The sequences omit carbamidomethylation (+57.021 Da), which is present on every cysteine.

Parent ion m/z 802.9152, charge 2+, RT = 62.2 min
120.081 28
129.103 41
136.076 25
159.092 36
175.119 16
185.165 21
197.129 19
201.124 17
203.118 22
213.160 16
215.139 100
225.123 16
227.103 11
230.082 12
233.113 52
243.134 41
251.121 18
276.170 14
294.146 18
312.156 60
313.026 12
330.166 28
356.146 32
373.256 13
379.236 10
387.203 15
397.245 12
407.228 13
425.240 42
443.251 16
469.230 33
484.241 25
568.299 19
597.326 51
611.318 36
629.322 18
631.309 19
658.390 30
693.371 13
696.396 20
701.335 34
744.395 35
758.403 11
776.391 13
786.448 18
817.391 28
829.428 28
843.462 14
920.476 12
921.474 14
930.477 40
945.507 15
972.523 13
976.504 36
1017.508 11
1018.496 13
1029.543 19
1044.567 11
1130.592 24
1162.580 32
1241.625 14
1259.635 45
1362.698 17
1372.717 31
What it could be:
- EISLWFKPEELVD (high)
Modifications: none
Elemental formula: C76H113N15O23
Calculated mass: 1603.8134 Da
Precursor error: +1.5 ppm
Share of listed intensity explained: 59%
Cleavages seen: 9 of 12
Order not shown by the fragments: E1-I2, P8-E9, V12-D13
Identified fragments: 120.081 (immonium F); 159.092 (immonium W); 185.165 (LV-CO internal); 201.124 (IS internal); 213.160 (LV internal); 215.139 (a2); 225.123 (b2-H2O); 227.103 (PE internal); 233.113 (y2); 243.134 (b2); 276.170 (FK internal); 312.156 (b3-H2O); 330.166 (b3); 356.146 (PEE internal); 387.203 (SLW internal); 425.240 (b4-H2O); 443.251 (b4); 469.230 (PEEL internal); 484.241 (KPEE internal); 568.299 (PEELV internal); 611.318 (b5-H2O); 701.335 (y6); 776.391 (b6); 829.428 (y7); 976.504 (y8); 1130.592 (b9); 1162.580 (y9); 1241.625 (b10-H2O); 1259.635 (b10); 1362.698 (y11); 1372.717 (b11)

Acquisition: Derived from Homo sapiens. The technique used to fragment the peptides was HCD.